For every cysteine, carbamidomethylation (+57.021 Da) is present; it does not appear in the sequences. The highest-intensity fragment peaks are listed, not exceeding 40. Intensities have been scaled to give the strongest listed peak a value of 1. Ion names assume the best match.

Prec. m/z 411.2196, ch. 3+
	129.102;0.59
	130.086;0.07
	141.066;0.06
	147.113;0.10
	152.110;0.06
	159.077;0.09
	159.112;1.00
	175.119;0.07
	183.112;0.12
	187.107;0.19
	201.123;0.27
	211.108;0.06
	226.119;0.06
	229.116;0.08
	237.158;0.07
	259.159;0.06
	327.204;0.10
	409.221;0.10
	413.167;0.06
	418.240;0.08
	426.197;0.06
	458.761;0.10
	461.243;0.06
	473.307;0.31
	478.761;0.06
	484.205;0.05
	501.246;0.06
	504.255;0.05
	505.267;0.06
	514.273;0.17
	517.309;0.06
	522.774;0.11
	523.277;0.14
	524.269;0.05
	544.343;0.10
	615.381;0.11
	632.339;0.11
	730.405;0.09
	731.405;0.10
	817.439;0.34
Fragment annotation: 147.113 = y1 +K | 473.307 = y4 +PTK | 237.158 = y4^2 | 544.343 = y5 +A | 615.381 = y6 +A | 730.405 = y7 +D | 817.439 = y8 +S | 409.221 = y8^2 | 458.761 = y9^2 +V | 523.277 = y10^2 +E | 187.107 = b2 +SV | 129.102 = y1-H2O | 130.086 = y1-NH3 | 514.273 = y10-H2O^2 | 159.112 = a2 | 201.123 = int VE-CO | 211.108 = int VE-H2O | 229.116 = int VE | 327.204 = int PTK
Call: SVEVSDAAPTKK (confidence 99%)
Formula: C52H90N14O20 | Precursor error: -7.0 ppm | Matched intensity: 73% | Cleavages seen: 8 of 11 | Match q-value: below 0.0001 | Species: Cricetulus griseus

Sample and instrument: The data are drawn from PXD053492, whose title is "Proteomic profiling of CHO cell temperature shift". Sampled organism(s): Cricetulus griseus. Protein digestion was performed with trypsin. Fragment spectra were generated by HCD and measured on Orbitrap Eclipse.